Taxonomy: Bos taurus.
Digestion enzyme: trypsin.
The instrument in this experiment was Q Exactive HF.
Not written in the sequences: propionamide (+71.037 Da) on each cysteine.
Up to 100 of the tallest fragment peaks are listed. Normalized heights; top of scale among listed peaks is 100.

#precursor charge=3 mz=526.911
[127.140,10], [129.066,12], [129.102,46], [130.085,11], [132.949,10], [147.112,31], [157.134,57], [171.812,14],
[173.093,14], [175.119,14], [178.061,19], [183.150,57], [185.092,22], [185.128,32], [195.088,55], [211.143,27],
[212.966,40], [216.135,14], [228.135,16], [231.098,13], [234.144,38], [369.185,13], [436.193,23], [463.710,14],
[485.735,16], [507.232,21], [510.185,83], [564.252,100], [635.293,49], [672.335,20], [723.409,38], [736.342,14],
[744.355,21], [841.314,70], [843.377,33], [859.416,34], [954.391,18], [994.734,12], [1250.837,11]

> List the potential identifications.
ETRPETETAGACSR
Probability: 99%

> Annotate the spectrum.
175.119 is y1, 231.098 is b2, 369.185 is b3-H2O, 436.193 is y3, 463.710 is b8-H2O^2+, 507.232 is y4, 564.252 is y5, 635.293 is y6, 736.342 is y7, 843.377 is b7

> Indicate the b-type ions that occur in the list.
b2 and b7.